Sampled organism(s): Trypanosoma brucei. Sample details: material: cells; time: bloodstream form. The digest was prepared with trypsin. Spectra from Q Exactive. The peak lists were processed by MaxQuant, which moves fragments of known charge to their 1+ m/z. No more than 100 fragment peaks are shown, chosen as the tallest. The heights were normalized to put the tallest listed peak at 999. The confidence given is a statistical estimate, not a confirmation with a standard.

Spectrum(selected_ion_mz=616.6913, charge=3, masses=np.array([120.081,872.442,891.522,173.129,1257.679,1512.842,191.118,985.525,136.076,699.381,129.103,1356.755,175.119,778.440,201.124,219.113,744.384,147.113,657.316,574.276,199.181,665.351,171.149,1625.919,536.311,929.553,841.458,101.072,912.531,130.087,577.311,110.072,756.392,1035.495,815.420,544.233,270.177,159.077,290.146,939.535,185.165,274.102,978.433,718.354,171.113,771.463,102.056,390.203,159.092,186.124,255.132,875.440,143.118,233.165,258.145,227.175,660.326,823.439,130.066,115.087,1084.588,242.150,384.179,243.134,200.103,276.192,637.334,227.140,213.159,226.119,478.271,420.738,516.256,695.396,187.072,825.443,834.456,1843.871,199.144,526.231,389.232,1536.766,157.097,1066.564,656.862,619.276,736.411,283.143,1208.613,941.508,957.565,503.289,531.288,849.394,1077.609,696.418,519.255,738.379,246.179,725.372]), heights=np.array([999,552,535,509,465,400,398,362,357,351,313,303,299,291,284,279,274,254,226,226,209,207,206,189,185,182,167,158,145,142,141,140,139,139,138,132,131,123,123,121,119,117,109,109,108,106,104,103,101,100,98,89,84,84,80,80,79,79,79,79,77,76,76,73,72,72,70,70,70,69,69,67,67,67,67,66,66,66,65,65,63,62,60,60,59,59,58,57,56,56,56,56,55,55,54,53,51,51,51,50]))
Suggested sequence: RAKSLTNSVLIEFLEK 0.90
Intensity explained: 27%
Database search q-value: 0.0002
Protein's organism: Trypanosoma brucei
Measured neutral mass: 1847.052 Da
Fragment matches: 147.113 = y1, 389.232 = y3, 536.311 = y4, 665.351 = y5, 778.440 = y6, 891.522 = y7, 1077.609 = y9, 957.565 = b9, 129.103 = y1-H2O, 130.087 = y1-NH3, 258.145 = y2-H2O, 130.066 = y2-NH3^2+, 841.458 = b8-NH3, 420.738 = b8-H2O^2+, 939.535 = b9-H2O, 929.553 = a9, 390.203 = internal IEF, 503.289 = internal LIEF, 102.056 = immonium E, 120.081 = immonium F